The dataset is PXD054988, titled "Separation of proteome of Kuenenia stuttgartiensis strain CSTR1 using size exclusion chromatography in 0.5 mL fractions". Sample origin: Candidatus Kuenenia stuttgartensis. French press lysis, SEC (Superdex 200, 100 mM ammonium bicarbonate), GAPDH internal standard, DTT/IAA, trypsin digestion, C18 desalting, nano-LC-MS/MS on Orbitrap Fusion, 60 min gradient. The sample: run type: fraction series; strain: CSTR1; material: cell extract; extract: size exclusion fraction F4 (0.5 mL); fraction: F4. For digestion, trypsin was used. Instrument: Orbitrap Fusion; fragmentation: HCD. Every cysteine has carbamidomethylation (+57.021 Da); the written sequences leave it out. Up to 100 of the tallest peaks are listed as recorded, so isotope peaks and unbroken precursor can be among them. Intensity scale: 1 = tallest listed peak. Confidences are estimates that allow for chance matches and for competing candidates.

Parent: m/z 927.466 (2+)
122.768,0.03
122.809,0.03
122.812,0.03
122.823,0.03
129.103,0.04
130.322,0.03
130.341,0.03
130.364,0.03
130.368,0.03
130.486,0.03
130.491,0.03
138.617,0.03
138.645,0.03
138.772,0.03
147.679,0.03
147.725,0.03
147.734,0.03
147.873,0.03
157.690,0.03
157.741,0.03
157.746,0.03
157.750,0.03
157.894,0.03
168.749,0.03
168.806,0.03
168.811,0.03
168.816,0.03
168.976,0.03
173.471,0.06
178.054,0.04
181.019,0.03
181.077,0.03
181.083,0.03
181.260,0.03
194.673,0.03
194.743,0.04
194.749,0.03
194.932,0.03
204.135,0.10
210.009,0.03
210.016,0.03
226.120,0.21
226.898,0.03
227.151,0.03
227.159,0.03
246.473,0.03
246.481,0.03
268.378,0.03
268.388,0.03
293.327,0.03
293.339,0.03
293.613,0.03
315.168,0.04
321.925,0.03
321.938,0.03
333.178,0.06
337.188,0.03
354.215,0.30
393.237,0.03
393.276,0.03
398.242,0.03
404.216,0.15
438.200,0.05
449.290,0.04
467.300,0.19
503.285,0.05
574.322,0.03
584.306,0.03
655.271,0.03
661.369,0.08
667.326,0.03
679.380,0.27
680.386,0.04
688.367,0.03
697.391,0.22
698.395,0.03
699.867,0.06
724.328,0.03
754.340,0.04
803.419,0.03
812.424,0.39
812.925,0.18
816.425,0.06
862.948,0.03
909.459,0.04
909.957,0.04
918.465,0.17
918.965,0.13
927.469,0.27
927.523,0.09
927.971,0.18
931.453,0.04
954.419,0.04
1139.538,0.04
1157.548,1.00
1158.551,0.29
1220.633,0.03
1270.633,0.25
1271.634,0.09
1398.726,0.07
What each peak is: 204.135 (y_2), 333.178 (y_3), 404.216 (y_4), 503.285 (y_5), 574.322 (y_6), 688.367 (y_7), 816.425 (y_8), 931.453 (y_9), 1157.548 (y_11), 1270.633 (y_12), 1398.726 (y_13), 699.867 (y_13^2), 812.424 (y_15^2), 862.948 (y_16^2), 584.306 (b_5), 697.391 (b_6), 129.103 (y_1-18), 315.168 (y_3-18), 1139.538 (y_11-18), 803.419 (y_15-18^2), 438.200 (b_4-18), 679.380 (b_6-18), 667.326 (b_12-18^2), 918.465 (p-18^2), 927.469 (p^2), 226.120 (int PQ), 354.215 (int PQK), 467.300 (int PQKL), 655.271 (int PEDQNA), 680.386 (b_6-18 M+1), 698.395 (b_6 M+1), 812.925 (y_15^2 M+1), 918.965 (p-18^2 M+1), 927.971 (p^2 M+1), 1158.551 (y_11 M+1), 1271.634 (y_12 M+1)
Candidate peptides:
  ETPQKLPEDQNAVAEGK 99%
PTMs: none | Share of listed intensity explained: 71% | Cleavages seen: 13 of 16